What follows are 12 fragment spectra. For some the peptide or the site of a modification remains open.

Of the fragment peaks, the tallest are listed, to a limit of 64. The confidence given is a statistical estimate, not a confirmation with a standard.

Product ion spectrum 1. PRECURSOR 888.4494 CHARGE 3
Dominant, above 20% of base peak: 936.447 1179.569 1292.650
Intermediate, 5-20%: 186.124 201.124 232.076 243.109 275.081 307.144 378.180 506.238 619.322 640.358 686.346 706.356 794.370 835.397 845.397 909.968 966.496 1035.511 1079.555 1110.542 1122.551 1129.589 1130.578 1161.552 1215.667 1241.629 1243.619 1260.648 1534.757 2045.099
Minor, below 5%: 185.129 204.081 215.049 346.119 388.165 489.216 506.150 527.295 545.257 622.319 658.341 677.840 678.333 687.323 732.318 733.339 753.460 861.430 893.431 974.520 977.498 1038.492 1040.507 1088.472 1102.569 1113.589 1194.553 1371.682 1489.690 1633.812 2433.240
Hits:
1) AC[Carbamidomethyl]NC[Carbamidomethyl]LLLK[Carbamidomethyl]VNQIGSVTESIQAC[Carbamidomethyl]K (85%)
Precursor mass error: +0.9 ppm
Share of listed intensity explained: 77%
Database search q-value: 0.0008
Neutral mass: 2662.326 Da
Fragment ions:
201.124 internal VT
204.081 a2
232.076 b2
243.109 internal NQ
275.081 internal C[Carbamidomethyl]N
307.144 y2
346.119 b3
378.180 y3
388.165 internal NC[Carbamidomethyl]L
489.216 y4-NH3
506.150 b4
506.238 y4
527.295 internal K[Carbamidomethyl]VNQ
619.322 y5
622.319 b10 2+
677.840 b11-NH3 2+
686.346 b11 2+
706.356 y6
732.318 b6
835.397 y7
845.397 b7
909.968 y16 2+
936.447 y8
966.496 y17 2+
1035.511 y9
1079.555 b19 2+
1122.551 y10
1129.589 b9
1161.552 y11-H2O
1179.569 y11
1243.619 b10
1292.650 y12
1371.682 b11
1534.757 y14
1633.812 y15
2045.099 y18

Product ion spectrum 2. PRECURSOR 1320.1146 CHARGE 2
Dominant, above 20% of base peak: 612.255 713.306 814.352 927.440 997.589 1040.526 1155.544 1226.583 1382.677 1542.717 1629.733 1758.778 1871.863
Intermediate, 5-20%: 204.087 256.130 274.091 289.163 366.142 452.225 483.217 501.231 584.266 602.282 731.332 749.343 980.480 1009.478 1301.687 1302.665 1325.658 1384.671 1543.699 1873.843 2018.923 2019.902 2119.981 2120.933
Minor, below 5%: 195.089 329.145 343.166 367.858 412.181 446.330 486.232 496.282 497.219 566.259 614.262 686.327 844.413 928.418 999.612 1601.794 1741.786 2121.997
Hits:
1) SSVSSATFLESC[Carbamidomethyl]GVADLITTC[Carbamidomethyl]YGGR with an M+1 precursor (99%)
Share of listed intensity explained: 77%
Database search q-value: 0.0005
Protein: Glycerol-3-phosphate dehydrogenase [NAD(+)] (gpd1c, Q7T3H5)
Neutral mass: 2638.215 Da (M+1 peak)
Fragment ions:
256.130 b3-H2O
289.163 y3
343.166 b4-H2O
452.225 y4
501.231 b6-H2O
602.282 b7-H2O
612.255 y5
713.306 y6
749.343 b8-H2O
814.352 y7
927.440 y8
1009.478 b10
1040.526 y9
1155.544 y10
1226.583 y11
1325.658 y12
1382.677 y13
1542.717 y14
1629.733 y15
1758.778 y16
1871.863 y17
2018.923 y18
2119.981 y19

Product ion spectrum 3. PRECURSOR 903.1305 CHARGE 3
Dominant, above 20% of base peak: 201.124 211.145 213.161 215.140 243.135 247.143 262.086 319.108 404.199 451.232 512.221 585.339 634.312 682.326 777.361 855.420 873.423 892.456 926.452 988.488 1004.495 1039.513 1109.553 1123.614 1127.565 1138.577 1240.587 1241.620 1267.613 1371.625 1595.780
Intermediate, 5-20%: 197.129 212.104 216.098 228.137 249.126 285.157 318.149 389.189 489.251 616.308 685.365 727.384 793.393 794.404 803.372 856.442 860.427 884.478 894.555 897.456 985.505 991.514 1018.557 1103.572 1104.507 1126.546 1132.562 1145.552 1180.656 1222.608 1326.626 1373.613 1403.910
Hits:
1) FEALAAHDALVELSGALNTVAVSM[Oxidation]MK with an M+3 precursor (20%)
2) FEALAAHDALVELSGALNTVAVSMM[Oxidation]K with an M+3 precursor (15%)
Neutral mass: 2706.370 Da (M+3 peak)
Fragment ions for the leading candidate:
216.098 internal SGA
249.126 a2
512.221 y4
634.312 b12 2+
682.326 y6
926.452 b9
1039.513 b10
1109.553 y10
1138.577 b11
1267.613 b12
1595.780 b16

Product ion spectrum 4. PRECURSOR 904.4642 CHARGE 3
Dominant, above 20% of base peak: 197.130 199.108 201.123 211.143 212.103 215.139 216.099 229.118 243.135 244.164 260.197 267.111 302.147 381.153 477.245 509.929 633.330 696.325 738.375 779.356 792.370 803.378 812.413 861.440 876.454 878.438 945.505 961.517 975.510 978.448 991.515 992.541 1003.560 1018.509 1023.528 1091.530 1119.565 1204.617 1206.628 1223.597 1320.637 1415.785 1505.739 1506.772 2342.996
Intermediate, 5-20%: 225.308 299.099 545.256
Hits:
1) HEPIGVC[Carbamidomethyl]GQIIPWNFPLVM[Oxidation]TAWK with an M+2 precursor (80%)
2) HEPIGVC[Carbamidomethyl]GQIIPWNFP[Oxidation]LVMTAWK with an M+2 precursor (10%)
Protein: Retinal dehydrogenase 2 (aldh1a2, Q90XS8)
Neutral mass: 2710.371 Da (M+2 peak)
Fragment ions for the leading candidate:
267.111 b2
477.245 b4
633.330 b6
961.517 y8
978.448 b9
1091.530 b10
1204.617 b11

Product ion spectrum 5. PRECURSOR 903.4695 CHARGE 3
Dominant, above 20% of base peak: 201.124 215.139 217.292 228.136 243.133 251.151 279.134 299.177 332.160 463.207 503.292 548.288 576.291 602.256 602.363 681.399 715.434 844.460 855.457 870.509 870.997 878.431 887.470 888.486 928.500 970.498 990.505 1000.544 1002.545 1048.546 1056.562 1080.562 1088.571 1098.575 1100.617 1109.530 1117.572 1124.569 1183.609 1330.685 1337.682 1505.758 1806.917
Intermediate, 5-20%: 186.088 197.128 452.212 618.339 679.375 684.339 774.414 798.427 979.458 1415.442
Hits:
1) ALM[Oxidation]MLPTIIADNAGYDSAELVSQLR (80%)
2) ALMM[Oxidation]LPTIIADNAGYDSAELVSQLR (10%)
Protein: T-complex protein 1 subunit beta (cct2, Q6PBW6)
Neutral mass: 2707.387 Da
Fragment ions for the leading candidate:
332.160 b3
463.207 b4
503.292 y4
548.288 a5
576.291 b5
602.363 y5
715.434 y6
887.470 b8
1000.544 b9
1002.545 y9
1117.572 y10
1337.682 y12

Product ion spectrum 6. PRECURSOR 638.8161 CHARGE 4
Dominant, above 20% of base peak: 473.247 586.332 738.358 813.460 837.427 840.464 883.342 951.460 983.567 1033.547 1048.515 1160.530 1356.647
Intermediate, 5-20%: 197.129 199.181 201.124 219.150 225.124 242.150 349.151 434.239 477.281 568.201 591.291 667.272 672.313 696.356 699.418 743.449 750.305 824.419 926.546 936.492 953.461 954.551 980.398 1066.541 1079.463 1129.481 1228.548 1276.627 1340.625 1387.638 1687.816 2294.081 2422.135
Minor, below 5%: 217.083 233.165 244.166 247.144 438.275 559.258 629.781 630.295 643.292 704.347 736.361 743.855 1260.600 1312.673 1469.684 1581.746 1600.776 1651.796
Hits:
1) LQQFFNH[Carbamidomethyl]HMFVLEQEEYKK (35%)
2) LQQFFNHH[Carbamidomethyl]MFVLEQEEYKK (35%)
Neutral mass: 2551.235 Da
Fragment ions for the leading candidate:
225.124 b2-NH3
242.150 b2
438.275 y3
630.295 y14 3+
696.356 y5
743.855 b11 2+
824.419 y6
953.461 y7
1048.515 y8-H2O
1066.541 y8
1276.627 p 2+
1312.673 y10
1387.638 b10
1469.684 b11-NH3
2294.081 y17-NH3
2422.135 y18-NH3

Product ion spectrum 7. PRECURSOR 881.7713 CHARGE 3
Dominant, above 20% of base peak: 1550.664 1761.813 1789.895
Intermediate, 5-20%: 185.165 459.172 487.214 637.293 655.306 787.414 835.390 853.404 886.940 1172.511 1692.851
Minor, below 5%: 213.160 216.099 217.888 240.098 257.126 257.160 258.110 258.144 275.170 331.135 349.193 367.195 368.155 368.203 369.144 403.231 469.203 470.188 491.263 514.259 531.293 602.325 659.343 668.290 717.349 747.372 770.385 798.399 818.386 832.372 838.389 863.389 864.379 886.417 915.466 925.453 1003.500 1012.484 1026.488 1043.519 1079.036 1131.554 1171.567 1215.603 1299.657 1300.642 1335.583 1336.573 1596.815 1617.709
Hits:
1) QEQTPAPTPPPAQQQQQQQQQQK with an M+1 precursor (99%)
Share of listed intensity explained: 49%
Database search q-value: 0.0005
Protein: Splicing factor, proline- and glutamine-rich (sfpq, A0A8M1PEX4)
Neutral mass: 2642.292 Da (M+1 peak)
Fragment ions:
240.098 b2-H2O
257.126 internal QQ
257.160 y2-H2O
258.110 b2
258.144 y2-NH3
275.170 y2
368.155 b3-H2O
369.144 b3-NH3
403.231 y3
469.203 b4-H2O
470.188 b4-NH3
487.214 b4
491.263 internal PPPAQ
514.259 y4-NH3
531.293 y4
637.293 b6-H2O
655.306 b6
659.343 y5
770.385 y6-NH3
787.414 y6
798.399 y13 2+
835.390 b8-H2O
853.404 b8
886.940 y15-NH3 2+
915.466 y7
1026.488 y8-NH3
1043.519 y8
1171.567 y9
1215.603 b12
1299.657 y10
1692.851 y14
1789.895 y15

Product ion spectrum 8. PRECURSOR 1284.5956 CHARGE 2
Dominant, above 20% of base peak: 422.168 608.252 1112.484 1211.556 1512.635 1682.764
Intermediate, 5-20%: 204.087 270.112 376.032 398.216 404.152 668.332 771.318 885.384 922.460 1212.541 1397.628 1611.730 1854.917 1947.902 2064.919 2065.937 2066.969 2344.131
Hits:
1) TSLSNPDGLAVDWVGGNLYWC[Carbamidomethyl]DK with an M+1 precursor (80%)
2) TSLSN[Deamidated]PDGLAVDWVGGNLYWC[Carbamidomethyl]DK (5%)
Neutral mass: 2567.177 Da (M+1 peak)
Fragment ions for the leading candidate:
404.152 y3-H2O
422.168 y3
608.252 y4
771.318 y5
1112.484 y9
1211.556 y10
1397.628 y11
1512.635 y12
1611.730 y13
1682.764 y14
2064.919 y18
2065.937 y18 M+1

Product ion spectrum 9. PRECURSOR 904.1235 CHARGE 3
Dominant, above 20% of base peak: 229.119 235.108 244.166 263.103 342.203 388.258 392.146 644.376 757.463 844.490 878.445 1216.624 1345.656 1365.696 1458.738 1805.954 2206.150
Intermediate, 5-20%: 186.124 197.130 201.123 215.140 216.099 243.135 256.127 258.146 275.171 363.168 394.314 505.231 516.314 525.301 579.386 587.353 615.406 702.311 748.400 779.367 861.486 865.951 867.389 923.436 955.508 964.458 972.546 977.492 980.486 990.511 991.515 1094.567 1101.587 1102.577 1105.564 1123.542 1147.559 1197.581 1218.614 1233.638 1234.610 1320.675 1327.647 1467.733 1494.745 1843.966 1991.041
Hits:
1) DFEISQFLSK[Carbamidomethyl]IEDEQSLGAQLQK (75%)
Neutral mass: 2709.349 Da
Fragment ions:
201.123 internal IS
215.140 internal EI-CO
216.099 internal SQ
235.108 a2
243.135 internal EI
258.146 y2-NH3
263.103 b2
275.171 y2
363.168 internal SQF
388.258 y3
392.146 b3
505.231 b4
516.314 y4
587.353 y5
644.376 y6
702.311 b6-H2O
757.463 y7
844.490 y8
865.951 y15 2+
867.389 b7
955.508 y9-NH3
972.546 y9
980.486 b8
1094.567 y19-H2O 2+
1101.587 y10
1216.624 y11
1218.614 b21 2+
1234.610 b10-H2O
1327.647 y12-H2O
1345.656 y12
1365.696 b11
1458.738 y13
1494.745 b12
1843.966 y16
1991.041 y17
2206.150 y19

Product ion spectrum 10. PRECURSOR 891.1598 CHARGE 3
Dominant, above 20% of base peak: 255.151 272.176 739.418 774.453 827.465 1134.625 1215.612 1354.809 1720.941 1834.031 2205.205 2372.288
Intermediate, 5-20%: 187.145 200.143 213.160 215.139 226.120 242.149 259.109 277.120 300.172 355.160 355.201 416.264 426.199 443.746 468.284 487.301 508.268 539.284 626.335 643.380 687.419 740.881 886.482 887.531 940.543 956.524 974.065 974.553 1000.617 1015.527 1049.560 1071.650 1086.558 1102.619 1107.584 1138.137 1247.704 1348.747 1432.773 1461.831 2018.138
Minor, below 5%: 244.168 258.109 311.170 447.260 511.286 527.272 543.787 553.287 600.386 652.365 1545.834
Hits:
1) WLPAGEALLQMITIH[Carbamidomethyl]LPSPVTAQK (90%)
Precursor mass error: +0.3 ppm
Share of listed intensity explained: 50%
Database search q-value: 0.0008
Protein: Elongation factor 2b (eef2b, Q6P3J5)
Neutral mass: 2670.458 Da
Fragment ions:
187.145 internal IT-CO
215.139 internal IT
226.120 internal PAG
242.149 internal LQ
258.109 internal AGE
272.176 a2
300.172 b2
355.160 internal PAGE
426.199 internal PAGEA
447.260 y4
539.284 internal PAGEAL
643.380 y6
827.465 y8
940.543 y9
974.065 y17 2+
1102.619 y20 2+
1134.625 y10
1138.137 y21 2+
1247.704 y11
1348.747 y12
1461.831 y13
1720.941 y15
1834.031 y16
2018.138 y18
2372.288 y22

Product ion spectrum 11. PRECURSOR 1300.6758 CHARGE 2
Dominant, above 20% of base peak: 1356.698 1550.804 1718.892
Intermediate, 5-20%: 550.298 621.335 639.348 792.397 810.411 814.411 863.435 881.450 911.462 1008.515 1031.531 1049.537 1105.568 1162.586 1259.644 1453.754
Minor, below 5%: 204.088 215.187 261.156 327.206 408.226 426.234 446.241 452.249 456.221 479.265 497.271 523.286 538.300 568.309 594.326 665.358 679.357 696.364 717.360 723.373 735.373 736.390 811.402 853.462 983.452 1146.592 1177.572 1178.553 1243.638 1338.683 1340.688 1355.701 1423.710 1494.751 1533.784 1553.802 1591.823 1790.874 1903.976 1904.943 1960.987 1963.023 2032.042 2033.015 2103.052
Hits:
1) TGPVAAAAGGGAPAPPPPGPPPPPMDLNK with an M+1 precursor (99%)
Share of listed intensity explained: 87%
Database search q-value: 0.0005
Protein: Adenylyl cyclase-associated protein (cap1, Q6YBS2)
Neutral mass: 2599.337 Da (M+1 peak)
Fragment ions:
261.156 y2
408.226 b5-H2O
426.234 b5
446.241 internal PPPPG
479.265 b6-H2O
497.271 b6
550.298 b7-H2O
568.309 b7
621.335 b8-H2O
639.348 b8
696.364 b9
717.360 y6
735.373 b10-H2O
792.397 b11-H2O
810.411 b11
814.411 y7
863.435 b12-H2O
881.450 b12
911.462 y8
1008.515 y9
1031.531 b14-H2O
1049.537 b14
1105.568 y10
1146.592 b15
1162.586 y11
1243.638 b16
1259.644 y12
1338.683 y13-H2O
1340.688 b17
1356.698 y13
1453.754 y14
1494.751 b19
1533.784 y15-NH3
1550.804 y15
1591.823 b20
1718.892 y17
1903.976 y20
1960.987 y21
2032.042 y22
2103.052 y23

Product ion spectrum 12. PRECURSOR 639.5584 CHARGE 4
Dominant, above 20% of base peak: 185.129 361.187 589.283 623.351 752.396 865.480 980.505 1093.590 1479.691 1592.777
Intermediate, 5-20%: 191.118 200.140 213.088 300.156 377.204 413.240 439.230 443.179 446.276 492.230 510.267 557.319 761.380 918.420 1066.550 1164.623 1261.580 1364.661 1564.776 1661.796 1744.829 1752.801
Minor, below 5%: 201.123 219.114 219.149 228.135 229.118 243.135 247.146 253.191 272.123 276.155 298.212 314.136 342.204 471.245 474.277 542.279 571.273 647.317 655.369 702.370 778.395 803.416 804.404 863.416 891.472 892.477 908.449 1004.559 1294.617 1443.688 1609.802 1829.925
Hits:
1) AFDEK[Carbamidomethyl]LFTFHADIC[Carbamidomethyl]TLPDTEK (40%)
2) [Carbamidomethyl]-AFDEKLFTFHADIC[Carbamidomethyl]TLPDTEK (25%)
3) AFDE[Carbamidomethyl]KLFTFHADIC[Carbamidomethyl]TLPDTEK (5%)
Neutral mass: 2554.204 Da
Fragment ions for the leading candidate:
191.118 a2
219.114 b2
276.155 y2
300.156 internal ADI
314.136 internal PDT
377.204 y3
443.179 internal PDTE
446.276 internal K[Carbamidomethyl]LF
492.230 y4
571.273 y5-H2O
589.283 y5
647.317 b10 2+
702.370 y6
761.380 b6
803.416 y7
908.449 b7
918.420 b15-H2O 2+
1364.661 b11
1479.691 b12
1564.776 a13
1592.777 b13
1752.801 b14

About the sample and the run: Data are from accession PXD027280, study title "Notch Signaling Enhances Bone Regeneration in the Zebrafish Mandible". Biological source: Danio rerio. Digestion of the proteins employed trypsin. Acquisition instrument: Q Exactive HF. Fragments with a clear isotope pattern were recalculated as singly charged ions.